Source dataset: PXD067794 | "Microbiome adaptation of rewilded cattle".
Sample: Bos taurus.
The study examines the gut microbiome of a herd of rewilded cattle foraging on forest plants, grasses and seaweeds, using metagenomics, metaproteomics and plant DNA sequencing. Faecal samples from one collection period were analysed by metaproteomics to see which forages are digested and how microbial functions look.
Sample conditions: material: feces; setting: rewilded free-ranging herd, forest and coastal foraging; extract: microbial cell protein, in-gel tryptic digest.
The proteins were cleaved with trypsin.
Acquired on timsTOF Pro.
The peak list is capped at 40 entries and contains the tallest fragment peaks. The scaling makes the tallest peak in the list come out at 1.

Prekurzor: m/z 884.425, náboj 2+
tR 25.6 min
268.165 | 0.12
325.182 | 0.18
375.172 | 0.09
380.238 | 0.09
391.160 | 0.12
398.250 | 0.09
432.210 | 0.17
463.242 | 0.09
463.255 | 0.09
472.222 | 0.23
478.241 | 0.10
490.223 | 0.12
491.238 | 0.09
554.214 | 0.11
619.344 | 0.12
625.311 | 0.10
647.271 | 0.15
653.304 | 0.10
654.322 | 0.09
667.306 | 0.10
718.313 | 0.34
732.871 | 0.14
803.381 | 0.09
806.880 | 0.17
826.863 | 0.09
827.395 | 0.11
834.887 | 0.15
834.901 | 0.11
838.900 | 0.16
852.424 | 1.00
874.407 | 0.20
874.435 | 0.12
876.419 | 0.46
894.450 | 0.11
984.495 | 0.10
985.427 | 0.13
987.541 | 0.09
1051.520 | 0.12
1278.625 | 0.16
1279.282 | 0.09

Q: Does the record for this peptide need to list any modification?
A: Yes - oxidation on M3 and oxidation on M15.

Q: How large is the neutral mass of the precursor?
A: Evaluating 2 × (m/z − 1.00728) gives 1766.835 Da.

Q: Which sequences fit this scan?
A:
1. VGM(ox)SVYIQGVASEHM(ox)K: confident

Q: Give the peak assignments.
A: 852.42 = parent-CH4SO²⁺ | 876.42 = b8-H2O | 718.31 = y6 | 472.22 = b5-H2O | 874.41 = y8 | 1278.63 = y11 | 834.89 = y15²⁺ | 647.27 = y5 | 732.87 = y13²⁺ | 985.43 = y9-NH3 | 391.16 = b4 | 894.45 = b8 | 653.30 = b6 | 654.32 = y6-CH4SO | 463.26 = int(SVYI)

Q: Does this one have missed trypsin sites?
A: No.

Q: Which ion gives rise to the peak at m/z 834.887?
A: m/z 834.887 corresponds to y15²⁺, i.e. the last 15 residues (GMSVYIQGVASEHMK), charge 2+.

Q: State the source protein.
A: Galectin-4 (LGALS4, Q3T0D6), residues 29 to 44.

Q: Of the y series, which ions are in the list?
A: y5, y6, y8, y11, y13 and y15.